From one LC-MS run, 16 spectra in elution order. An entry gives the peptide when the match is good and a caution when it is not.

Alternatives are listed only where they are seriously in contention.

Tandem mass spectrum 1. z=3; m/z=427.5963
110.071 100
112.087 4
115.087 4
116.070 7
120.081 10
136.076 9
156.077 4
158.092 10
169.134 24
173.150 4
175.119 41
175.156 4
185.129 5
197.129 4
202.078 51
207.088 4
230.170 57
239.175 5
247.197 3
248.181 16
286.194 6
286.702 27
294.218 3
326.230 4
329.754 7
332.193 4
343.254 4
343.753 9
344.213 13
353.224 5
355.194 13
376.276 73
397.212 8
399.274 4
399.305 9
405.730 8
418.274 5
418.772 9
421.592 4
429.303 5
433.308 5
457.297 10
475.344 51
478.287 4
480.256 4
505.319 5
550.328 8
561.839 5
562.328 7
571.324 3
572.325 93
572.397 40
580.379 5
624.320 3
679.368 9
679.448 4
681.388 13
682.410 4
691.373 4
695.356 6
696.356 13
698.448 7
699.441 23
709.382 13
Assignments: imm(H) 110.071, int. PV-CO 169.134, int. PV 197.129, whole tag 230.170, y3++ 286.702, b1 344.213, b4++ 355.194, y1 376.276, parent-H2O+++ 421.592, a2 429.303, b2 457.297, y2 475.344, b3 572.325, y3 572.397, a4 681.388, b4-H2O 691.373, b4 709.382
First choice: (+229.16)-NIDHPVK(+229.16) - 0.90
Elemental formula: C52[13C]8H99N13[15N]2O15

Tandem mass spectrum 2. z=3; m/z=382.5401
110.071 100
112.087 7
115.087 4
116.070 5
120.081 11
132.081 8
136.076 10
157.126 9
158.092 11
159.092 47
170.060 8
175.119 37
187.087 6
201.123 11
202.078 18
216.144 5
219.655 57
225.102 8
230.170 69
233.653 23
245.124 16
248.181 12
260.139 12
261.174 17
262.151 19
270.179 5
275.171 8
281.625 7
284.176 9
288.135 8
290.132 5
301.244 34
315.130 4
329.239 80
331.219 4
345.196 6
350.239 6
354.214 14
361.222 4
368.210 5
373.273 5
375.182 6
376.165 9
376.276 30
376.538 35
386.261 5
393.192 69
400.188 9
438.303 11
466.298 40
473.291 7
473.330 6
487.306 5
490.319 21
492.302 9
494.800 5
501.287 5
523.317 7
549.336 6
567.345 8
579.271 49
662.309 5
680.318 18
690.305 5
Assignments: imm(H) 110.071, imm(R-NH3) 112.087, y1-NH3 158.092, imm(W) 159.092, y1 175.119, whole tag 230.170, b2++ 233.653, y2-NH3 245.124, int. TW-CO 260.139, y2 262.151, b3-H2O++ 275.171, y4-NH3++ 281.625, b3++ 284.176, int. TW 288.135, a1 301.244, b1 329.239, b4-H2O++ 368.210, y3-H2O 375.182, y3-NH3 376.165, parent-H2O+++ 376.538, y3 393.192, y6-H2O++ 400.188, a2 438.303, b2 466.298, b3-H2O 549.336, b3 567.345, y4 579.271, y5-H2O 662.309, y5 680.318
First choice: (+229.16)-VHTWMSR - 0.90
Elemental formula: C48[13C]4H81N14[15N]O12S

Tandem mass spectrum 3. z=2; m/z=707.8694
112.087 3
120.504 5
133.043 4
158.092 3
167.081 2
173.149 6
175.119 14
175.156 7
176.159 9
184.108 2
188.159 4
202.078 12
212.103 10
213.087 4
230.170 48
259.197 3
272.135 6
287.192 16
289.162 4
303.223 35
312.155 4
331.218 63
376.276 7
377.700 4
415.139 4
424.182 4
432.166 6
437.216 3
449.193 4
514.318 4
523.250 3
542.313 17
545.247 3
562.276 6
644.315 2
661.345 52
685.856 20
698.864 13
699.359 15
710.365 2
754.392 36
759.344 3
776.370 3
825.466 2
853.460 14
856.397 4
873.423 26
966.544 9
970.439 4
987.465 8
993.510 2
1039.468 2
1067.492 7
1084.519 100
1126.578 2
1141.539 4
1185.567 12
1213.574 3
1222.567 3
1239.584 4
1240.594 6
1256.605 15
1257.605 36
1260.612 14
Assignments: imm(R-NH3) 112.087, imm(C(cam)) 133.043, y1-NH3 158.092, y1 175.119, int. PN-CO 184.108, int. PN 212.103, int. PD 213.087, whole tag 230.170, y2-NH3 272.135, y2 289.162, a1 303.223, int. PDV 312.155, b1 331.218, int. PNPD 424.182, y3-NH3 432.166, y7++ 437.216, y3 449.193, a3 514.318, int. PNPDV 523.250, b3 542.313, y4-NH3 545.247, y4 562.276, y5-NH3 644.315, y5 661.345, parent-H2O++ 698.864, parent-NH3++ 699.359, b5 754.392, y6-NH3 759.344, y6 776.370, a6 825.466, b6 853.460, y7-NH3 856.397, y7 873.423, b7 966.544, y8-NH3 970.439, y8 987.465, y9-NH3 1067.492, y9 1084.519, b8 1126.578
First choice: (+229.16)-TPNPDVLC(+57.02)NR - 0.99
Elemental formula: C56[13C]4H100N17[15N]O19S

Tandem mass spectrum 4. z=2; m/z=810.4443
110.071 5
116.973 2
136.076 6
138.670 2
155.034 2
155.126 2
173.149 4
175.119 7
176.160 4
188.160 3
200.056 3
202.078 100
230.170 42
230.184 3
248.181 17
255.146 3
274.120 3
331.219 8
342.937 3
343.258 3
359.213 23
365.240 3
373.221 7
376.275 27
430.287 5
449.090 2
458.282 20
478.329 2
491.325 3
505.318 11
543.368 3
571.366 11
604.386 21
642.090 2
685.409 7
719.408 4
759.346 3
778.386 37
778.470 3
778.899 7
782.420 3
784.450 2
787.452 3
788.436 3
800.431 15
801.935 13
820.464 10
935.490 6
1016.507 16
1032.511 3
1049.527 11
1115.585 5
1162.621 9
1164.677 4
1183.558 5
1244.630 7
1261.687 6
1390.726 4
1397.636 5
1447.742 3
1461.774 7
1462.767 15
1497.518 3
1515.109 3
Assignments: whole tag 230.170, a1 331.219, b1 359.213, y1 376.275, a2 430.287, b2 458.282, y2 505.318, a3 543.368, b3 571.366, y3 604.386, b4 685.409, y4 719.408, b5-H2O 782.420, b5 800.431, parent-NH3++ 801.935, y5 820.464, y6 935.490, b7 1016.507, y7-NH3 1032.511, y7 1049.527, b8 1115.585, y8 1162.621, b9 1244.630, y9 1261.687
First choice: (+229.16)-EVINDTDVEK(+229.16) - 0.99
Elemental formula: C64[13C]8H120N14[15N]2O25

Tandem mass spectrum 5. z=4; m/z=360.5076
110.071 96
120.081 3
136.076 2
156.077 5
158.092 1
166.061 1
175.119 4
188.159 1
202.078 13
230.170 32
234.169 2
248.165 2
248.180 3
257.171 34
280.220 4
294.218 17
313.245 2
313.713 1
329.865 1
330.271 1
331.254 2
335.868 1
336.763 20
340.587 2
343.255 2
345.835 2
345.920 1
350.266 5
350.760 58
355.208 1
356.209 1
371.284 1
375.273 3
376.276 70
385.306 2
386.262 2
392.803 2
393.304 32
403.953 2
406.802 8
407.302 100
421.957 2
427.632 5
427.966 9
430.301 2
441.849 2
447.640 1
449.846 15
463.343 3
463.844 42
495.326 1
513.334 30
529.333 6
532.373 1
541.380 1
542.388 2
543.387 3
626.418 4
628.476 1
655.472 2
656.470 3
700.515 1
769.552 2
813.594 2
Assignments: -
First choice: none found

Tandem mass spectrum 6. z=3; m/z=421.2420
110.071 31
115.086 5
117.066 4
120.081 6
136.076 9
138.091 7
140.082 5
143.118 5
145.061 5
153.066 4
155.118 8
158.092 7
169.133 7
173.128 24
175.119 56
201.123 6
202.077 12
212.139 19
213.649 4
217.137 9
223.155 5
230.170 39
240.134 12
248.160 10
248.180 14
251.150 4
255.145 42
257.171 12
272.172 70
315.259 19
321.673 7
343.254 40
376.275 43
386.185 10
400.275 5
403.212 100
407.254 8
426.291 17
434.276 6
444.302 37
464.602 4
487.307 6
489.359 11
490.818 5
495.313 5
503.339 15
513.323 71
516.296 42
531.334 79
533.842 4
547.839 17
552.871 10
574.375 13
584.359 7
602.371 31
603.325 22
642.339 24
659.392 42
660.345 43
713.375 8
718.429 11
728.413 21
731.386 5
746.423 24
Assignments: int. GS-CO 117.066, int. GS 145.061, y1-NH3 158.092, int. SI-CO 173.128, y1 175.119, int. SI 201.123, whole tag 230.170, y2-NH3 255.145, y2 272.172, a1 315.259, y6-H2O++ 321.673, b1 343.254, y3-NH3 386.185, y3 403.212, b2-H2O 426.291, b2 444.302, a3 503.339, b3-H2O 513.323, y4 516.296, b3 531.334, a4 574.375, b4-H2O 584.359, b4 602.371, y5 603.325, y6-H2O 642.339, b5 659.392, y6 660.345, y7-H2O 713.375, a6 718.429, b6-H2O 728.413, y7 731.386, b6 746.423
First choice: (+229.16)-ITSAGSIMPR - 0.99
Elemental formula: C51[13C]4H97N14[15N]O16S

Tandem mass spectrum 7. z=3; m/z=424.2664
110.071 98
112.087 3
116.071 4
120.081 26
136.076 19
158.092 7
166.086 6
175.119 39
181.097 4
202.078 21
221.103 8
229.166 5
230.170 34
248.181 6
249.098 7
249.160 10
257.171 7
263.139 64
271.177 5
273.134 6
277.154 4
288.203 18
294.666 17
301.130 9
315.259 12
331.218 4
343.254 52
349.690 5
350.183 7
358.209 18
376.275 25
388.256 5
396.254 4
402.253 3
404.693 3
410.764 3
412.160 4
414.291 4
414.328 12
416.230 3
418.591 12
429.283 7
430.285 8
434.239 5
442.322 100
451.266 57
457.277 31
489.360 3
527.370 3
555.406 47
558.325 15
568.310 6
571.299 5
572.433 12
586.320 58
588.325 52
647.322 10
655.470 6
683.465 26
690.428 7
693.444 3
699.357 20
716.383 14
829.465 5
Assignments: imm(H) 110.071, imm(R-NH3) 112.087, imm(Y) 136.076, y1-NH3 158.092, y1 175.119, whole tag 230.170, int. YI-CO 249.160, y2-NH3 271.177, int. HY-CO 273.134, int. YI 277.154, y2 288.203, y4++ 294.666, int. HY 301.130, a1 315.259, b1 343.254, y5-NH3++ 350.183, b5-NH3++ 402.253, b5++ 410.764, a2 414.328, parent-NH3+++ 418.591, y3-NH3 434.239, b2 442.322, y3 451.266, b3 555.406, y4-NH3 571.299, y4 588.325, a4 655.470, b4 683.465, y5-NH3 699.357, y5 716.383, y6 829.465
First choice: (+229.16)-LVLQHYIR - 0.99
Elemental formula: C57[13C]4H100N15[15N]O13

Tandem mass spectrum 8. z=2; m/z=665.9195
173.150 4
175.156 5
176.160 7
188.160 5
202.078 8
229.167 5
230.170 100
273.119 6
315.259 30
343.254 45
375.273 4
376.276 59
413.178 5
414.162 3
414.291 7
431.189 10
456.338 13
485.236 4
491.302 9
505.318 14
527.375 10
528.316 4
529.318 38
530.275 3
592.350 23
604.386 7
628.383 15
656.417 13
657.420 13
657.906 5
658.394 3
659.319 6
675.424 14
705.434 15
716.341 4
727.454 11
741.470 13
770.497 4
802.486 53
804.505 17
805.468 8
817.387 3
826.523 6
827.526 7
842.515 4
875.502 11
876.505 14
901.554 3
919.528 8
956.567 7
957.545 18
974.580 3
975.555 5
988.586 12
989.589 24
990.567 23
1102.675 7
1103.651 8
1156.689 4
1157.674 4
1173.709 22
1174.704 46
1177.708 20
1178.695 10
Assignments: whole tag 230.170, a1 315.259, b1 343.254, y1 376.276, b2 456.338, y2 505.318, b3 527.375, y3 604.386, b4 656.417, y4-NH3 658.394, y4 675.424, b5 727.454, b6 826.523, y6 875.502, y7 988.586
First choice: (+229.16)-ILAEAVEK(+229.16) - 0.95
Elemental formula: C55[13C]8H109N11[15N]2O17

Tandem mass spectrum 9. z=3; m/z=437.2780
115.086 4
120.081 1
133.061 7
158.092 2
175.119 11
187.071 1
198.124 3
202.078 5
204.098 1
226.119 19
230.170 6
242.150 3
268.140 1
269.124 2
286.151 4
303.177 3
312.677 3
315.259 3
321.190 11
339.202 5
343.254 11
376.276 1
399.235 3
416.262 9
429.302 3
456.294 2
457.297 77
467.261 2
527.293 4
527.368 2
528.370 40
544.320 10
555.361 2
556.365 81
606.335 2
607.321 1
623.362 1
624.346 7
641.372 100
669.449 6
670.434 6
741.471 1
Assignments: y1-NH3 158.092, y1 175.119, int. PQ-CO 198.124, int. PQ 226.119, whole tag 230.170, int. QI 242.150, y2-NH3 286.151, y2 303.177, y5-NH3++ 312.677, a1 315.259, y5++ 321.190, int. IPQ 339.202, b1 343.254, y3-NH3 399.235, y3 416.262, a2 429.302, b2 457.297, int. PQIQ 467.261, y4-NH3 527.293, a3 528.370, y4 544.320, b3 556.365, y5-NH3 624.346, y5 641.372, b4 669.449
First choice: (+229.16)-INVIPQIQR - 0.99
Elemental formula: C56[13C]4H105N16[15N]O15

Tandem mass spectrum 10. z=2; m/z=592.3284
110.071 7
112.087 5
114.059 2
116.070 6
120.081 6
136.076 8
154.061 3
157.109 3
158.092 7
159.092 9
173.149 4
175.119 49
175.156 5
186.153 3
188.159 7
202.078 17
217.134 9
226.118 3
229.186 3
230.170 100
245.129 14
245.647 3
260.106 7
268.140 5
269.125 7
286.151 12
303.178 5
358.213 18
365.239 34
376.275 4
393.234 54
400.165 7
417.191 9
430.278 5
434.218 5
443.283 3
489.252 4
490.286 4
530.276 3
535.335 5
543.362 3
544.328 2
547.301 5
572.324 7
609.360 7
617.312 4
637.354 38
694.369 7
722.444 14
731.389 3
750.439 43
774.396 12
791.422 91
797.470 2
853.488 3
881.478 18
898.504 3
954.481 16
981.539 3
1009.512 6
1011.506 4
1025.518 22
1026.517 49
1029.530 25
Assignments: imm(R-NH3) 112.087, imm(F) 120.081, imm(Y) 136.076, y1-H2O 157.109, y1-NH3 158.092, y1 175.119, int. PF-CO 217.134, whole tag 230.170, int. PF 245.129, int. MQ 260.106, y2-NH3 286.151, y2 303.178, int. PFL 358.213, a1 365.239, b1 393.234, y3-NH3 417.191, y3 434.218, int. PFLM 489.252, b2 490.286, y4-NH3 530.276, y4 547.301, a3 609.360, int. PFLMQ 617.312, b3 637.354, y5 694.369, a4 722.444, b4 750.439, y6-NH3 774.396, y6 791.422, a5 853.488, b5 881.478
First choice: (+229.16)-YPFLMQR - 0.95
Elemental formula: C53[13C]4H87N12[15N]O12S

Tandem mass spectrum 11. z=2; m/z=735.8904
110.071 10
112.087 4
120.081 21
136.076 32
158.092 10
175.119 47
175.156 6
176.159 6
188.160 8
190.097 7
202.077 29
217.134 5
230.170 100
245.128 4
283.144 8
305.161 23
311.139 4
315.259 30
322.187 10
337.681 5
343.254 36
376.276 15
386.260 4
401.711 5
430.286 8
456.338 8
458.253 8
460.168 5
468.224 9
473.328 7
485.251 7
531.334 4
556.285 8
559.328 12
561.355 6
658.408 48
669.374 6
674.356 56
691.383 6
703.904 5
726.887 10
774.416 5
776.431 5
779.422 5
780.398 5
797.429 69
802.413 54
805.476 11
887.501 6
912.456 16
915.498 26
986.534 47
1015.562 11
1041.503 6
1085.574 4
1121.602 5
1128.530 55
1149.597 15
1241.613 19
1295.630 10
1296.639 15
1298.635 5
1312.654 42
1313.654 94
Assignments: imm(R-NH3) 112.087, imm(F) 120.081, imm(Y) 136.076, y1-NH3 158.092, y1 175.119, whole tag 230.170, int. YF-CO 283.144, y2-NH3 305.161, int. YF 311.139, a1 315.259, y2 322.187, b1 343.254, b2 430.286, int. SEDQ 460.168, y3-NH3 468.224, y3 485.251, a3 531.334, y4 556.285, b3 559.328, y5 669.374, b4 674.356, parent-H2O++ 726.887, a5 774.416, y6-NH3 780.398, y6 797.429, b5 802.413, a6 887.501, y7 912.456, b6 915.498, b7 986.534, y8 1041.503, a8 1121.602, y9 1128.530, b8 1149.597
First choice: (+229.16)-ISEDQLAYFR - 0.99
Elemental formula: C64[13C]4H104N15[15N]O20

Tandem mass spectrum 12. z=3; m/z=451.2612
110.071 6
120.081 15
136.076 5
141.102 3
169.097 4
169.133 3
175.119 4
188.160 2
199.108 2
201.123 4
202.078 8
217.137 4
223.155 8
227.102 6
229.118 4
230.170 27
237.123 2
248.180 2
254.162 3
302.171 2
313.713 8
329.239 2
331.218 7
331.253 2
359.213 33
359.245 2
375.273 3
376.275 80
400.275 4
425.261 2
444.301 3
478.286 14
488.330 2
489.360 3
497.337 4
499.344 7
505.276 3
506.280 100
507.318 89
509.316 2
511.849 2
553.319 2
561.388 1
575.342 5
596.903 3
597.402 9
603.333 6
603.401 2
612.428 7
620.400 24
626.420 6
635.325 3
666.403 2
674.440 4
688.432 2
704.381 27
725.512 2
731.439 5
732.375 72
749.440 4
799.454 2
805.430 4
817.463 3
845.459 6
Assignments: imm(F) 120.081, int. PE-CO 199.108, int. PE 227.102, whole tag 230.170, y2++ 254.162, a1 331.218, b1 359.213, y1-NH3 359.245, y1 376.275, a2 478.286, b2 506.280, y2 507.318, a3 575.342, b3 603.333, y3 620.400, a4 704.381, b4 732.375, y4 749.440, a5 817.463, b5 845.459
First choice: (+229.16)-EFPEIMK(+229.16) - 0.90
Elemental formula: C57[13C]8H104N10[15N]2O16S

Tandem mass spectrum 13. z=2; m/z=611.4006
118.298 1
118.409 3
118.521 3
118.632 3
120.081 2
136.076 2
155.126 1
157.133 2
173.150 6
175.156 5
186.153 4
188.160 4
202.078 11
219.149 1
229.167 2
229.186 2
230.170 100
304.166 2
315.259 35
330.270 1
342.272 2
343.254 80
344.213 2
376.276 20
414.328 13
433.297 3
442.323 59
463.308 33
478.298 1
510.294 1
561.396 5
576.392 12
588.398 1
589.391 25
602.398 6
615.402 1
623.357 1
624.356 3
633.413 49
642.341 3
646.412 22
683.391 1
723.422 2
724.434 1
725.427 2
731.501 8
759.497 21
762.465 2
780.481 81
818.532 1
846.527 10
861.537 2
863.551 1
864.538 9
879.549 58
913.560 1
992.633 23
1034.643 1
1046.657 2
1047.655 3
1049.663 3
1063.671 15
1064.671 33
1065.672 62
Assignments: imm(F) 120.081, whole tag 230.170, int. VFG 304.166, a1 315.259, b1 343.254, y1 376.276, a2 414.328, b2 442.323, y2 463.308, a3 561.396, y3 576.392, b3 589.391, parent-H2O++ 602.398, y4-H2O 615.402, y4 633.413, b4 646.412, a5 731.501, b5 759.497, y5-H2O 762.465, y5 780.481, a6 818.532, b6 846.527, y6-H2O 861.537, y6 879.549
First choice: (+229.16)-LVFGLSK(+229.16) - 0.95
Elemental formula: C53[13C]8H102N10[15N]2O13

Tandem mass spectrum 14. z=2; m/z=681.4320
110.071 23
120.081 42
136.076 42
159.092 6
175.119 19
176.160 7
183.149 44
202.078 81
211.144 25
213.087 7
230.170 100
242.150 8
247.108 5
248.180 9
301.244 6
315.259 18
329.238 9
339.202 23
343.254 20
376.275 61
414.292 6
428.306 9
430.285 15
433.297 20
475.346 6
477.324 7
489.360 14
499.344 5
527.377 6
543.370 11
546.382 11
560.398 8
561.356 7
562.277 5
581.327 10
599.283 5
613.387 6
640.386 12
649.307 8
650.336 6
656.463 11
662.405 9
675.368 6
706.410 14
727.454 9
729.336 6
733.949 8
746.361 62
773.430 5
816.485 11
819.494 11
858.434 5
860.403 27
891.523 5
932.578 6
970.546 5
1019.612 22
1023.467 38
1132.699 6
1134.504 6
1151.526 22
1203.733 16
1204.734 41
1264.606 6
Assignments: whole tag 230.170, a1 315.259, b1 343.254, y1 376.275, b2 430.285, y2 433.297, b3 543.370, y3 546.382, y4 706.410, b5 816.485, y5 819.494, y6 932.578, y7 1019.612
First choice: (+229.16)-ISLLC(+57.02)IGK(+229.16) - 0.98
Elemental formula: C56[13C]8H114N12[15N]2O15S

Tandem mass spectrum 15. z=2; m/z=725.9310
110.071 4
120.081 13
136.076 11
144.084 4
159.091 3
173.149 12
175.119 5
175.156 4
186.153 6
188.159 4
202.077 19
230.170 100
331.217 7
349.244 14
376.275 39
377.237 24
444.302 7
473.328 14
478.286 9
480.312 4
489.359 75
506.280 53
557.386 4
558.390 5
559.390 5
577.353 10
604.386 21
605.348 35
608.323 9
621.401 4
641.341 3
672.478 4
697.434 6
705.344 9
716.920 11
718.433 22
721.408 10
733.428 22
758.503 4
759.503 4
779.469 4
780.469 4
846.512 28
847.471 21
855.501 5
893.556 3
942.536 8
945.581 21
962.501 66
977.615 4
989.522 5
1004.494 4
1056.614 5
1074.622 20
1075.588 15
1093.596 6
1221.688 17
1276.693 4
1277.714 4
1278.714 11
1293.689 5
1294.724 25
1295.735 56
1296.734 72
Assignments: imm(F) 120.081, whole tag 230.170, a1 349.244, y1 376.275, b1 377.237, a2 478.286, y2 489.359, b2 506.280, a3 577.353, y3 604.386, b3 605.348, parent-H2O++ 716.920, b4 718.433, y4 733.428, y5 846.512, b5 847.471, y6 945.581, b6 962.501, y7-H2O 1056.614, y7 1074.622, b7 1075.588
First choice: (+229.16)-FEVLEDLK(+229.16) - 0.98
Elemental formula: C62[13C]8H113N11[15N]2O19

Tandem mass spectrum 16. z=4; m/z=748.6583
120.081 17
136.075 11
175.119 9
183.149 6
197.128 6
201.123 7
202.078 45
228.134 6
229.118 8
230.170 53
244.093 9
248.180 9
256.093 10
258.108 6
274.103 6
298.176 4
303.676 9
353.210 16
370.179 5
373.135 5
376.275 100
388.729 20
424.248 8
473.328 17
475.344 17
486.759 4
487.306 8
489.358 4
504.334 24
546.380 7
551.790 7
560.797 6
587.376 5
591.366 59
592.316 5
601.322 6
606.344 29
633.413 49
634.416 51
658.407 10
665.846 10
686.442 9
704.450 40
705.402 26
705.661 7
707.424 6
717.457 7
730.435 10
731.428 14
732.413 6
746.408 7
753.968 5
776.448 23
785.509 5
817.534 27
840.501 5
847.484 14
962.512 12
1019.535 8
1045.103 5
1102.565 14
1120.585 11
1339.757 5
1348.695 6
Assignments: -
First choice: unidentified

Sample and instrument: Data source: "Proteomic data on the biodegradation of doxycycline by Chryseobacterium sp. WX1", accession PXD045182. Sample: Chryseobacterium sp. P567. Recorded for this sample: strain: WX1; material: cells; time: 24 h; medium: doxycycline degradation medium. The protein sample was treated with trypsin for digestion. Fragment spectra were generated by HCD and measured on Orbitrap Exploris 480.